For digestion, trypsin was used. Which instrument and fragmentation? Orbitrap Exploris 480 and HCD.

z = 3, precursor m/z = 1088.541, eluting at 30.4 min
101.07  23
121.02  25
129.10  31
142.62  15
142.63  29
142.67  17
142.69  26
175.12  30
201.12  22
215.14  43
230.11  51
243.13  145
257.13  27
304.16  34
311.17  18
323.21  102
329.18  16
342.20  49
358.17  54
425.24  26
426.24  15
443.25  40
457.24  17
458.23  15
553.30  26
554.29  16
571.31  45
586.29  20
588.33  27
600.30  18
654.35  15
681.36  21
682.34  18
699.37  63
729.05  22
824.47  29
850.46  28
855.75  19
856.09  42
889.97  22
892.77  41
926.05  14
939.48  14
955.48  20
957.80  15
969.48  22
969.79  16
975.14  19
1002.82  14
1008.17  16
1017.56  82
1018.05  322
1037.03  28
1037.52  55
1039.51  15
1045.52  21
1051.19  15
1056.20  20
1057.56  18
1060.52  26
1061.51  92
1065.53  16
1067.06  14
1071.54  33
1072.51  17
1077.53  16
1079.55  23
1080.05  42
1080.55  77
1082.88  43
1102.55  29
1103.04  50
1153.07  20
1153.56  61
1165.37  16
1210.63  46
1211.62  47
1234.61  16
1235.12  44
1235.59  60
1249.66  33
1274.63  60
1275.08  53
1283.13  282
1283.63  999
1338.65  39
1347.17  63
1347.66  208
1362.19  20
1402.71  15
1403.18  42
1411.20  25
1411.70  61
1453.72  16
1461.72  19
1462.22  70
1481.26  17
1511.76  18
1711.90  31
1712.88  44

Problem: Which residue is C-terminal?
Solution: The residue is arginine (R).

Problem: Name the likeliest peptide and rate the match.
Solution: IEVTQQPYTMYMSQKEAAKADRFIQMR (99%)

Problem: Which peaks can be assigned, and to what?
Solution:
101.07: imm. Q
175.12: y(1)
215.14: a(2)
243.13: b(2)
311.17: int VTQ-18
329.18: int VTQ
342.20: b(3)
358.17: int TQQ
425.24: b(4)-18
443.25: b(4)
457.24: int VTQQ
553.30: b(5)-18
554.29: b(5)-17
571.31: b(5)
681.36: b(6)-18
682.34: b(6)-17
699.37: b(6)
850.46: y(6)
889.97: y(15)^2
955.48: y(16)^2
1037.03: y(17)^2
1037.52: y(17)^2 M+1
1060.52: b(9)
1082.88: precursor-17^3
1102.55: y(18)^2
1103.04: y(18)^2 M+1
1153.07: y(19)^2
1234.61: y(20)^2
1274.63: y(21)-17^2
1283.13: y(21)^2
1338.65: y(22)-17^2
1347.17: y(22)^2
1411.20: y(23)^2
1411.70: y(23)^2 M+1
1461.72: y(24)^2

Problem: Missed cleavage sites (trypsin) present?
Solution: 3 skipped, after K15, K19 and R22.

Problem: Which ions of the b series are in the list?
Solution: b2, b3, b4, b5, b6 and b9.